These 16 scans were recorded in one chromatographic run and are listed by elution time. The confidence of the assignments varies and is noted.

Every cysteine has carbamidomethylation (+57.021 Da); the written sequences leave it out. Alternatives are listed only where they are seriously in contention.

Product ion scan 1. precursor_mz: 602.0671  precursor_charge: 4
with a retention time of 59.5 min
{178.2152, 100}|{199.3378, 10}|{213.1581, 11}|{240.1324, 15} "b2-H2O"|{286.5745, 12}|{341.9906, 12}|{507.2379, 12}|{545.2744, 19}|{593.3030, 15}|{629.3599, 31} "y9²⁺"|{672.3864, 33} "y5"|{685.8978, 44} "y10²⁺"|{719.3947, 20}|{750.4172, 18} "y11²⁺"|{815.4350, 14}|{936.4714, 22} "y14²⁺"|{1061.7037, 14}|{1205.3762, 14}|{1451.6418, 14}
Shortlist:
* EKYIDQEELNK[GG]TKPIWTR: 0.60
* EKYIDQEELNKTK[GG]PIWTR: 0.30
The doubt is over which residue is modified.

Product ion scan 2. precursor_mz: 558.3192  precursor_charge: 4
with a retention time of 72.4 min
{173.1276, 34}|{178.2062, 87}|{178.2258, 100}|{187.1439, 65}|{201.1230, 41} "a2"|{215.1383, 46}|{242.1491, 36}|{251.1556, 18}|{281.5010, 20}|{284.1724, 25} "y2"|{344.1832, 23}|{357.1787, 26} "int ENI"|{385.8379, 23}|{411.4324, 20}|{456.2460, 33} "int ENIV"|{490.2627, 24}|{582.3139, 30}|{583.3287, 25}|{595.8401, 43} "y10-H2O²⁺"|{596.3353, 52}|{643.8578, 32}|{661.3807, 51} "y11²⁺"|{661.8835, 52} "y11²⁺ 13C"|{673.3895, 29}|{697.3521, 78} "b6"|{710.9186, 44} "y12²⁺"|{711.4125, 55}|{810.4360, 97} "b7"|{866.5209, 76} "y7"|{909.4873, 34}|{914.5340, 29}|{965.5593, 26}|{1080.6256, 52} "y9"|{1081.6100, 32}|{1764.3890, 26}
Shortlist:
* DLKPENIVLQDVGGK[GG]IIHK: 0.90

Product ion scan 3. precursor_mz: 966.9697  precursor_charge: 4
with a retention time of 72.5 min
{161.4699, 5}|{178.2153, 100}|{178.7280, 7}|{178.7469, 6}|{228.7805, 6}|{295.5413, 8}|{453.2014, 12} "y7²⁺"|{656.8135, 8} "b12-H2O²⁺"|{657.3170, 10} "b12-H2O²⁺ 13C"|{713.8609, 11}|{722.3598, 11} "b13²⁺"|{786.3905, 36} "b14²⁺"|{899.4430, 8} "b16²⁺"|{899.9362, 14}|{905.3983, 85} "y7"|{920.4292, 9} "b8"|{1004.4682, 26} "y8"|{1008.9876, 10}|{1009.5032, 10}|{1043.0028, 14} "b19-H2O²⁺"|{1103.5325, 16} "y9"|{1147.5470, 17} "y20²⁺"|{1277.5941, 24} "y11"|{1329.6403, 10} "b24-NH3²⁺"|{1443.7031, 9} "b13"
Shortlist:
* DVFHNHGIHATTIQPEFASVGSK[GG]SSVVPCELACR: 0.60

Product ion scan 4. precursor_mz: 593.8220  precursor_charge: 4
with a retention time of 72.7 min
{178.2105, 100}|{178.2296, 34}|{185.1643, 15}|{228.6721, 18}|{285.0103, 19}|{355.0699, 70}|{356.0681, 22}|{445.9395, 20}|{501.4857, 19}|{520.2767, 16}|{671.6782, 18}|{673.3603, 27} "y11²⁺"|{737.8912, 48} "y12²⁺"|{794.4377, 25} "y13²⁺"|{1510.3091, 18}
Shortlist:
* QK[GG]VDSLLENLEKIEKEQSK: 0.60

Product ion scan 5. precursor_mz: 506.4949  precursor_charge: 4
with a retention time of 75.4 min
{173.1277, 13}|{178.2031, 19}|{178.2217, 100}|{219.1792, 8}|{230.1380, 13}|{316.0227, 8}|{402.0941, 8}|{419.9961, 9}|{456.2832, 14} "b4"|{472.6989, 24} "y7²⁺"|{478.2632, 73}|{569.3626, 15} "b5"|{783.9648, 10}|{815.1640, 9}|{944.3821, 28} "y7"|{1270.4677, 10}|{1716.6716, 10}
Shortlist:
* KDVLIEFYAPWCGHCK: 0.60

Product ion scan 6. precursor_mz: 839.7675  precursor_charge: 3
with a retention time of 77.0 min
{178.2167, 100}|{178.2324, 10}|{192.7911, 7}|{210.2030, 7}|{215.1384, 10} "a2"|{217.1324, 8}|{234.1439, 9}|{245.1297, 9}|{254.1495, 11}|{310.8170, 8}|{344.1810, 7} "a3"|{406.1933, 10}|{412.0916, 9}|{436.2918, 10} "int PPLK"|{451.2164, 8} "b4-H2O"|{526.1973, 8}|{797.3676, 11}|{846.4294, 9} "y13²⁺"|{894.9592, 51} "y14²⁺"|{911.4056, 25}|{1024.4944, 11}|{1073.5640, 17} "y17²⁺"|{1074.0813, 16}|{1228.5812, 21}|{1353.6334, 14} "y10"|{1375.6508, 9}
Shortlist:
* EIEPFLPPLKPDYCVK[GG]QAMK: 0.50
* EIEPFLPPLKPDYCVKQAMK[GG]: 0.05
The doubt is over which residue is modified.

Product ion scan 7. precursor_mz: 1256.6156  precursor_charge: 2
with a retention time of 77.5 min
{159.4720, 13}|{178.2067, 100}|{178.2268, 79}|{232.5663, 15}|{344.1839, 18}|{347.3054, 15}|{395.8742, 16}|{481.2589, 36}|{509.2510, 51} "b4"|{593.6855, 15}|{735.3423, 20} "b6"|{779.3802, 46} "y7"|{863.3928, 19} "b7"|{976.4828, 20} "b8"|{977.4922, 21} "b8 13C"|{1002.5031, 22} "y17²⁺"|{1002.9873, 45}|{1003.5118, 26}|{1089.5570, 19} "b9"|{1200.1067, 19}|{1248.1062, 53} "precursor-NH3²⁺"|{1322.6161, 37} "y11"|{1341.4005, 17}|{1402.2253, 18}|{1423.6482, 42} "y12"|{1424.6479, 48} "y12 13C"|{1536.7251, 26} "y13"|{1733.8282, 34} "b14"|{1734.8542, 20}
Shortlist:
* [Gln->pyro-Glu]-QLFHPEQLITGK[GG]EDAANNYAR: 0.90

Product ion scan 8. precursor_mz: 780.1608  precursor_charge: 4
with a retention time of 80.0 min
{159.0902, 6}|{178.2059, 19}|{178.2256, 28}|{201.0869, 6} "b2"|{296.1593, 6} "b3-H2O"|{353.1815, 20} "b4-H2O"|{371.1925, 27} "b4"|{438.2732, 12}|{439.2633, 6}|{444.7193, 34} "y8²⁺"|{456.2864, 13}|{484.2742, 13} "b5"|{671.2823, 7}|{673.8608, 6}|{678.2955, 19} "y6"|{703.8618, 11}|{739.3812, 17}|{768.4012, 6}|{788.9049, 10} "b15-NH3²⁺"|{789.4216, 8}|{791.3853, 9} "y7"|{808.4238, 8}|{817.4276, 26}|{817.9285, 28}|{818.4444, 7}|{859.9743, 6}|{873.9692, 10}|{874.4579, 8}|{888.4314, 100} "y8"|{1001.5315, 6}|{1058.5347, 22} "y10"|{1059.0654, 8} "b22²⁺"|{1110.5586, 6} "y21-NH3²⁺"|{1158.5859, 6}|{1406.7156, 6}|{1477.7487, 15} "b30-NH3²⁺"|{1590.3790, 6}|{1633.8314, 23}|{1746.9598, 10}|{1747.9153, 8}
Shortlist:
* EALGIPAAASFK[GG]HVSPAGAAVGIPLSEDEAK: 0.90

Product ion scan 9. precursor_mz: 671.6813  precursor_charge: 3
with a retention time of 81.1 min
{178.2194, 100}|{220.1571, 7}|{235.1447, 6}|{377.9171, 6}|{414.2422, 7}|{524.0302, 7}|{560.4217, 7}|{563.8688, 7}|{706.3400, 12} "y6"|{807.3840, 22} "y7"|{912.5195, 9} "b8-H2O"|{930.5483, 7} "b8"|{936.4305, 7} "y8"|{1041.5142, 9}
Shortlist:
* K[GG]LFIGGLSFETTDDSLR: 0.90

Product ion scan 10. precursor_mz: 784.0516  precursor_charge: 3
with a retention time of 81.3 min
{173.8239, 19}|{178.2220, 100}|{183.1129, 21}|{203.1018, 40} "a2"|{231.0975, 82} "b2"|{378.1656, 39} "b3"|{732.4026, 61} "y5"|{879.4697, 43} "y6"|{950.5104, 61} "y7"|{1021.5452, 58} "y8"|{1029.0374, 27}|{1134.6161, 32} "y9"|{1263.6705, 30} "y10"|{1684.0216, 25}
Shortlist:
* TEFLSFM[Oxidation]NTELAAFTK[GG]NQK: 0.90

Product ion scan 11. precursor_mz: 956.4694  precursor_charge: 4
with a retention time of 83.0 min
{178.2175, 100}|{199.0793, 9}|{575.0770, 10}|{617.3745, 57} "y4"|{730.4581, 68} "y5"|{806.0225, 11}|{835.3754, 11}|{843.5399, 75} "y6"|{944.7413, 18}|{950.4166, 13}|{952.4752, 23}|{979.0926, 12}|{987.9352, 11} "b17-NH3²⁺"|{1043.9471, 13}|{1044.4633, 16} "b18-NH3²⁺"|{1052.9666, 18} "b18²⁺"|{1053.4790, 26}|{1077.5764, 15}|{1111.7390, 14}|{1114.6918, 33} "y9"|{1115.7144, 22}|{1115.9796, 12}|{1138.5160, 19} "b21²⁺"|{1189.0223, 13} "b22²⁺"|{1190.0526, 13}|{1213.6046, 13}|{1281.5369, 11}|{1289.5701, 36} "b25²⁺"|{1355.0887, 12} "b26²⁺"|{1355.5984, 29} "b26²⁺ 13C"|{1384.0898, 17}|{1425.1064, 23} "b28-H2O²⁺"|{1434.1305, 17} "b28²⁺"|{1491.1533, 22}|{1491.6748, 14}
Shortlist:
* KEAESCDCLQGFQLTHSLGGGTGSGMGTLLISK[GG]IR: 0.45
* KEAESCDCLQGFQLTHSLGGGTGSGMGTLLLSK[GG]IR: 0.45
These differ only by I and L, which have the same mass.

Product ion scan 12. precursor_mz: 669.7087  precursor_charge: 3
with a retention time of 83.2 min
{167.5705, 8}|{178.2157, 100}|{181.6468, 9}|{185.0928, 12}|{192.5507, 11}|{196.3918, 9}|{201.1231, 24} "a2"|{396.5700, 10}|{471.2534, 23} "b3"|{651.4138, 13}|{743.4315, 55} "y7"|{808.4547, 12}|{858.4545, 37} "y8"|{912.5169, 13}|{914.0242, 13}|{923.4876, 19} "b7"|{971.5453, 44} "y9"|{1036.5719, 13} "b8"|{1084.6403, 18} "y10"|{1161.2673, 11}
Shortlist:
* DIK[GG]PQNLLLDPDTAVLK: 0.90

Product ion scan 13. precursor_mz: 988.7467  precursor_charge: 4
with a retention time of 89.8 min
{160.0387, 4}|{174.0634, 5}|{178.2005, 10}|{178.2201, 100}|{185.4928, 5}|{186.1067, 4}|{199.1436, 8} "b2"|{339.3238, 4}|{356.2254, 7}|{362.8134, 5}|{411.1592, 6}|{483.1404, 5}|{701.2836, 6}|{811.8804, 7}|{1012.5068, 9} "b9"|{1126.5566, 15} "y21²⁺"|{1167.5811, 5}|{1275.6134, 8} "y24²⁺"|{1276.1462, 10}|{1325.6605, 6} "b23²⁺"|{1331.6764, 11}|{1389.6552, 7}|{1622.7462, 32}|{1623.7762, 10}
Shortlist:
* VVLPCSVQEYQVGQLYSVAEASK[GG]NETGGGEGIEVLK: 0.40
* VVLPCSVQEYQVGQLYSVAEASKNETGGGEGIEVLK[GG]: 0.15
The doubt is over which residue is modified.

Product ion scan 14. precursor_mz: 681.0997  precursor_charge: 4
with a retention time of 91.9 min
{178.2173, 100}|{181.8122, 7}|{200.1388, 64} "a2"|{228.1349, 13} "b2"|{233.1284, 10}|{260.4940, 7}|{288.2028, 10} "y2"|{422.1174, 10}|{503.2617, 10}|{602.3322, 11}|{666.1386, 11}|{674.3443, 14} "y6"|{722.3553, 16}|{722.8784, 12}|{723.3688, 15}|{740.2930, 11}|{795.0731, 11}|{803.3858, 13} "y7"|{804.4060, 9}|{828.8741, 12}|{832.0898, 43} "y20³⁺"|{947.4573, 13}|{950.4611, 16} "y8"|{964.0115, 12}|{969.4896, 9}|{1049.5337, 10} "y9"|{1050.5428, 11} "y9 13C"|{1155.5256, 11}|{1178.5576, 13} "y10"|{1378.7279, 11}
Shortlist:
* NLPYKVTQDELK[GG]EVFEDAAEIR: 0.55
* NLPYK[GG]VTQDELKEVFEDAAEIR: 0.35
The doubt is over which residue is modified.

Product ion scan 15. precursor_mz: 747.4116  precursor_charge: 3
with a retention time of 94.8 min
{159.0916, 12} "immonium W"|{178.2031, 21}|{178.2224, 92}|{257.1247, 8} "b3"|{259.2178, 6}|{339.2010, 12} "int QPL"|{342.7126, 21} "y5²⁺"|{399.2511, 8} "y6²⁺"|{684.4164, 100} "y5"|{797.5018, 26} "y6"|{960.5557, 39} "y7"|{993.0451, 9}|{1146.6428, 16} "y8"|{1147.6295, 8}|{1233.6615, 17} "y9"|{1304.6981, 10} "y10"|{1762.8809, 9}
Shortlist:
* AGQPLQLLDASWYLPK[GG]LGR: 0.90

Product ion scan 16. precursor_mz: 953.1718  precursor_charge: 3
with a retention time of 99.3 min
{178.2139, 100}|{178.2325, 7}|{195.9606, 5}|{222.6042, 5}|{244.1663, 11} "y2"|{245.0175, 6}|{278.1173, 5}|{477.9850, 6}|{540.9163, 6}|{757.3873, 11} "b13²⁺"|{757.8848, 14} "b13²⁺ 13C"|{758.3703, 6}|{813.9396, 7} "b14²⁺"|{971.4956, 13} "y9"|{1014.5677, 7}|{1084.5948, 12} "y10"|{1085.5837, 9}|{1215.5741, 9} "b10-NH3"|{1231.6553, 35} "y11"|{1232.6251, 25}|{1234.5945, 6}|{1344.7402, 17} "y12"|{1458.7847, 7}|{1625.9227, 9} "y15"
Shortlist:
* K[GG]AFEEAEKNAPAIIFIDELDAIAPK: 0.65
* KAFEEAEK[GG]NAPAIIFIDELDAIAPK: 0.25
The doubt is over which residue is modified.

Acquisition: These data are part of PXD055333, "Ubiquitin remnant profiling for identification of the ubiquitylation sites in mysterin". The sample analysed here came from Homo sapiens. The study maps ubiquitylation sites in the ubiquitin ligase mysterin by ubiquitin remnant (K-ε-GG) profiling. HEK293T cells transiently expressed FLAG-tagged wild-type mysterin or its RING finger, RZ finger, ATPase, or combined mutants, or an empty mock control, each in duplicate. Experimental condition: strain: HEK293T; material: cells; genotype: mysterin ATPase mutant (K2426A/K2775A) overexpression; extract: K-ε-GG ubiquitin remnant peptide enrichment. Digested with trypsin. MS instrument: Orbitrap Fusion Lumos | fragmentation: HCD.